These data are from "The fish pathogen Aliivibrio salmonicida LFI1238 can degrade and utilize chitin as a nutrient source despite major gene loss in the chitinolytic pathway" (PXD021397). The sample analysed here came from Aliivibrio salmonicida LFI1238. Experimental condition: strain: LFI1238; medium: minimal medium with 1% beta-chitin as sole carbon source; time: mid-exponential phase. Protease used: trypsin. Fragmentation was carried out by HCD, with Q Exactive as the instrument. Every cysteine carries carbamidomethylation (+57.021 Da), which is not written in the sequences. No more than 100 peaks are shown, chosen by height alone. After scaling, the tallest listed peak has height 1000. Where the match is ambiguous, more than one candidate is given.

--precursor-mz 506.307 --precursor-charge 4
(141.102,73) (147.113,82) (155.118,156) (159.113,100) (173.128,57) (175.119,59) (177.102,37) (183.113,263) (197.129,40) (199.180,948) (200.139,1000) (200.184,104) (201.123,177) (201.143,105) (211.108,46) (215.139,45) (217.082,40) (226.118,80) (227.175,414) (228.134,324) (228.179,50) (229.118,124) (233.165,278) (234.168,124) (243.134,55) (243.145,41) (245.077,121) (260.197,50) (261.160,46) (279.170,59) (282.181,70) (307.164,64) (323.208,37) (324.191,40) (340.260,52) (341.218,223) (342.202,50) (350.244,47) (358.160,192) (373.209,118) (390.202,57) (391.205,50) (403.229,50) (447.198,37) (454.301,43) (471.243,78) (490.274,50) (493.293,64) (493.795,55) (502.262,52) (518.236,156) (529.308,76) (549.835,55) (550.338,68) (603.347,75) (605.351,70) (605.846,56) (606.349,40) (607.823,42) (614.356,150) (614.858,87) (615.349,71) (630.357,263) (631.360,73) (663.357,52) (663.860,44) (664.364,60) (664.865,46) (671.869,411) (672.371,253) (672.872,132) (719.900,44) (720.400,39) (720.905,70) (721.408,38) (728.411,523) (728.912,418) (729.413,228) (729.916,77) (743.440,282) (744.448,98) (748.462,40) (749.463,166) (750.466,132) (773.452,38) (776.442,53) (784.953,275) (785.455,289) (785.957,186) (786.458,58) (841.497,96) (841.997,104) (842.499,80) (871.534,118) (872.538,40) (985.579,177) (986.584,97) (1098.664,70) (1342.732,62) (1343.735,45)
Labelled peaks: 147.11 is y1, 373.21 is y3, 529.31 is y4, 630.36 is y5, 743.44 is y6, 871.53 is y7, 985.58 is y8, 493.29 is y8++, 1098.66 is y9, 549.84 is y9++, 614.36 is y10++, 1342.73 is y11, 671.87 is y11++, 728.41 is y12++, 784.95 is y13++, 841.50 is y14++, 228.13 is b2, 341.22 is b3, 454.30 is b4, 605.35 is y10-H2O++, 663.36 is y11-NH3++, 719.90 is y12-NH3++, 776.44 is y13-NH3++, 211.11 is b2-NH3, 323.21 is b3-H2O, 324.19 is b3-NH3, 200.14 is a2, 197.13 is IT-H2O internal, 199.18 is LI-CO internal, 201.12 is ID-CO internal, 215.14 is IT internal, 217.08 is DE-CO internal, 227.18 is LI internal, 229.12 is ID internal, 243.13 is EL internal, 243.15 is NK internal, 245.08 is DE internal, 340.26 is LIL internal, 342.20 is IID internal, 358.16 is IDE internal, 471.24 is IIDE internal, 200.18 is LI-CO internal isotope, 201.14 is a2 isotope, 228.18 is LI internal isotope, 493.80 is y8++ isotope, 550.34 is y9++ isotope, 614.86 is y10++ isotope, 631.36 is y5 isotope, 663.86 is y11-NH3++ isotope, 664.36 is y11-NH3++ 2nd isotope, 664.87 is y11-NH3++ 3rd isotope, 672.37 is y11++ isotope, 672.87 is y11++ 2nd isotope, 720.40 is y12-NH3++ isotope, 728.91 is y12++ isotope, 729.41 is y12++ 2nd isotope, 729.92 is y12++ 3rd isotope, 744.45 is y6 isotope, 785.46 is y13++ isotope, 785.96 is y13++ 2nd isotope, 786.46 is y13++ 3rd isotope, 842.00 is y14++ isotope, 842.50 is y14++ 2nd isotope, 872.54 is y7 isotope, 986.58 is y8 isotope, 1343.74 is y11 isotope
Shortlist:
1) NLILIIDELNKITRPEK | 0.99
Modified residues: none | Molecular formula: C91H160N24O27 | Bond coverage: 14 of 16 | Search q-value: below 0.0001 | Species: Aliivibrio salmonicida | Observed mass: 2021.199 Da | Order taken from the database: N1-L2, P15-E16